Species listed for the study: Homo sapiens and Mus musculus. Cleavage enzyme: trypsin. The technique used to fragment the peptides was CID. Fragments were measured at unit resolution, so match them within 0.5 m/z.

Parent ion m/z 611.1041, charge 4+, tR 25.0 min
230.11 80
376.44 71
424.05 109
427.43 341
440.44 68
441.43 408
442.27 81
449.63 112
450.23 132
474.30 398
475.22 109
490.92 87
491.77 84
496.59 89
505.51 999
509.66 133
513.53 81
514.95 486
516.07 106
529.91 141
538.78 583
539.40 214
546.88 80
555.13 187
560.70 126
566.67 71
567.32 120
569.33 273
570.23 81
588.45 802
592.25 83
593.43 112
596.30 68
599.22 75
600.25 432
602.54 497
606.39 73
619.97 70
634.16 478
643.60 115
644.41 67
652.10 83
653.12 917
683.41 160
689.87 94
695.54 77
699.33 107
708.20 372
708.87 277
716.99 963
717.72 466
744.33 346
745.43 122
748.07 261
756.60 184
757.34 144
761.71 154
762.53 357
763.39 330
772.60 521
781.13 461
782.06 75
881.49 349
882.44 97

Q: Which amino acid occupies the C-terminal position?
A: Lysine, K.

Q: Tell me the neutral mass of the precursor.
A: Subtract 1.00728 from the m/z and multiply the result by 4: 2440.387 Da.

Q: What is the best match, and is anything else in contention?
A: (+229.16)-QIESGHQQEVETLK(+229.16)K(+229.16)
Conf.: 99%

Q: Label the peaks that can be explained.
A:
mz,ion
376.44,y1
441.43,b6^2
474.30,y4^2
505.51,b7^2
566.67,y10^3
569.33,b8^2
588.45,y6^2
600.25,b3
634.16,b9^2
653.12,y7^2
683.41,b10^2
695.54,y14^3
716.99,y8^2
744.33,b5
745.43,b5 iso1
748.07,b11^2
781.13,y9^2
881.49,b6
882.44,b6 iso1

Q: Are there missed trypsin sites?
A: After K14; 1 in total.

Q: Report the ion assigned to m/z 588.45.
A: The ion y6^2 accounts for m/z 588.45: the last 6 residues (VETLKK), charge 2+.

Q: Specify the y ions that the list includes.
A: y1, y4, y6, y7, y8, y9, y10 and y14.